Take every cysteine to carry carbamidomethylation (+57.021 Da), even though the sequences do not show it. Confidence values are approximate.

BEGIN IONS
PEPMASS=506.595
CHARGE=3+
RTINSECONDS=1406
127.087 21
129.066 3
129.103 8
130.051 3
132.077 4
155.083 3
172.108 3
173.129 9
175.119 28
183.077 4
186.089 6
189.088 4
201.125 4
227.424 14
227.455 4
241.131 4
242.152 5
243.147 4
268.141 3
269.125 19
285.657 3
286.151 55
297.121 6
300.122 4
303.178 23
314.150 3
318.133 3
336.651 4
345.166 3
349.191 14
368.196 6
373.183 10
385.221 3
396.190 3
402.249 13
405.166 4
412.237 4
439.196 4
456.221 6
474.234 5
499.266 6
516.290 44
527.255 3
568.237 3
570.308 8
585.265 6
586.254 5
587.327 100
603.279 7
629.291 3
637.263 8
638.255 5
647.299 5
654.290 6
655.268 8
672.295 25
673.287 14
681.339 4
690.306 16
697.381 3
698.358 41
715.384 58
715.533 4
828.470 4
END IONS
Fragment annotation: 175.119 is y1 +R; 303.178 is y2 +Q; 402.249 is y3 +V; 516.290 is y4 +N; 587.327 is y5 +A; 715.384 is y6 +Q; 828.470 is y7 +L; 286.151 is b2 +NK[Carbamyl]; 373.183 is b3 +S; 474.234 is b4 +T; 603.279 is b5 +E; 690.306 is b6 +S; 385.221 is y3-NH3; 499.266 is y4-NH3; 285.657 is y5-NH3²⁺; 698.358 is y6-NH3; 268.141 is b2-H2O; 269.125 is b2-NH3; 456.221 is b4-H2O; 585.265 is b5-H2O; 672.295 is b6-H2O; 336.651 is b6-H2O²⁺; 173.129 is SL-CO internal; 186.089 is AN internal; 189.088 is ST internal; 201.125 is SL internal; 242.152 is LQ internal; 318.133 is STE internal
Proposed sequence: NK[Carbamyl]STESLQANVQR
Confidence in the match: leaning, 80%
Not ruled out: [Carbamyl]-NKSTESLQANVQR - doubtful, 10%
From protein: Large ribosomal subunit protein eL13 (RPL13, P26373)
Protein positions: 104-116
Species: Homo sapiens

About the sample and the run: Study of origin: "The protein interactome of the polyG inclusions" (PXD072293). organism=Homo sapiens. Proteolytic enzyme: trypsin. For these measurements the instrument was timsTOF Pro and fragmentation was done by HCD.